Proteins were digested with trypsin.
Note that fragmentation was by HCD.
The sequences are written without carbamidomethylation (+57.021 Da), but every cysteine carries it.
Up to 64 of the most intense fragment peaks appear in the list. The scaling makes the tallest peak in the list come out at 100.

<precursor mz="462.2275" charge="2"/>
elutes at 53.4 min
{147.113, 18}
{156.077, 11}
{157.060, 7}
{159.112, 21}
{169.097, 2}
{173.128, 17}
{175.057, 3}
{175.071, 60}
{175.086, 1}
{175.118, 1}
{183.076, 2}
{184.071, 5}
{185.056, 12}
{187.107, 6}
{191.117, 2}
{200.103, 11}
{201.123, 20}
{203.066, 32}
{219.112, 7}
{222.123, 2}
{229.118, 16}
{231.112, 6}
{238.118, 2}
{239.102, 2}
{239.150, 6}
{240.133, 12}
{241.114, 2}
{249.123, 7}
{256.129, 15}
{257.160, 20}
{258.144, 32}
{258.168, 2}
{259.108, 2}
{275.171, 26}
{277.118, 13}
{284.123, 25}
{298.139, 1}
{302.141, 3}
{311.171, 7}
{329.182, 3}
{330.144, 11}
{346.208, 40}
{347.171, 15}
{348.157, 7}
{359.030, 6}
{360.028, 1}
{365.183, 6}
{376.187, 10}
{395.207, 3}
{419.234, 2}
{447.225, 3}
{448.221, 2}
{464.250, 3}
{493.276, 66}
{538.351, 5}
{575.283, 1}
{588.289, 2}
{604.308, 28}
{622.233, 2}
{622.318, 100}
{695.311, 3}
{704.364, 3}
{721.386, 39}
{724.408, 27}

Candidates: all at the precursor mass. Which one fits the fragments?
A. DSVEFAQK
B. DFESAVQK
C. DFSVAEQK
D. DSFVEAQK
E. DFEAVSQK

(A)
b and y ion matches: 7 for A, 2 for B, 2 for C, 5 for D and 2 for E.

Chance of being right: 0.99
Fragment matches: 622.318 (y(5)), 493.276 (y(4)), 175.071 (a(2)), 346.208 (y(3)), 721.386 (y(6)), 258.144 (y(2)-NH3), 203.066 (b(2)), 604.308 (y(5)-H2O), 275.171 (y(2)), 284.123 (b(3)-H2O), 159.112 (int. SV-CO), 257.160 (y(2)-H2O), 201.123 (int. VE-CO), 147.113 (y(1)), 229.118 (int. VE), 347.171 (int. FAQ), 277.118 (int. EF), 185.056 (b(2)-H2O), 330.144 (int. EFA-H2O), 200.103 (int. AQ), 376.187 (int. VEF), 348.157 (int. EFA), 249.123 (int. EF-CO), 219.112 (int. FA), 187.107 (int. SV), 704.364 (y(6)-NH3), 447.225 (int. VEFA), 329.182 (y(3)-NH3), 259.108 (int. EF-H2O), 169.097 (int. SV-H2O), 191.117 (int. FA-CO)